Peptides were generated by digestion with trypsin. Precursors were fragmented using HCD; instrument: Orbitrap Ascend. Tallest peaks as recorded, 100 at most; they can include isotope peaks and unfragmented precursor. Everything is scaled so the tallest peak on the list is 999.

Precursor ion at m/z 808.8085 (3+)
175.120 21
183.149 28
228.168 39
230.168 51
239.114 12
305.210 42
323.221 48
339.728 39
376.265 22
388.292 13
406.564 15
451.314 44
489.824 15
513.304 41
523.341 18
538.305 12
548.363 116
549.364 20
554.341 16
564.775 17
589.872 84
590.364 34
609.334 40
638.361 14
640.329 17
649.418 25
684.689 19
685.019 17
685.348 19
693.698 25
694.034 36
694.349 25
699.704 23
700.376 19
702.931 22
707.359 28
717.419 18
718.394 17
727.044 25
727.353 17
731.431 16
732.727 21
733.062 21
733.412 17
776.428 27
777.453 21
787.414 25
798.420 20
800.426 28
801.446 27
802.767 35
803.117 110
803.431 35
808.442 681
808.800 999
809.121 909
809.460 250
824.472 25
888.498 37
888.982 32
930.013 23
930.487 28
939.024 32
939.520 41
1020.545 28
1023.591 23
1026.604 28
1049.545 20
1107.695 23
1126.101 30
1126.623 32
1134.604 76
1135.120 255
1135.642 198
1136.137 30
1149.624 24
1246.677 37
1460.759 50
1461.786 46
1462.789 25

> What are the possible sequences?
- (tmtpro)-AGLK(tmtpro)EAPEGWQTPK(tmtpro), 90%

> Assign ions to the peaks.
451.314 -> y1, 489.824 -> b4 2+, 548.363 -> y2, 549.364 -> y2 isotope, 589.872 -> b6 2+, 649.418 -> y3, 702.931 -> b8 2+, 731.431 -> b9 2+, 803.117 -> prec-NH3 3+, 824.472 -> b10 2+, 888.498 -> b11 2+, 930.013 -> b12-H2O 2+, 939.024 -> b12 2+, 939.520 -> b12 2+ isotope, 1107.695 -> b5, 1149.624 -> y7, 1246.677 -> y8

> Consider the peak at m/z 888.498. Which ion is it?
Peak at m/z 888.498, assigned b11 2+: the first 11 residues (AGLKEAPEGWQ), charge 2+.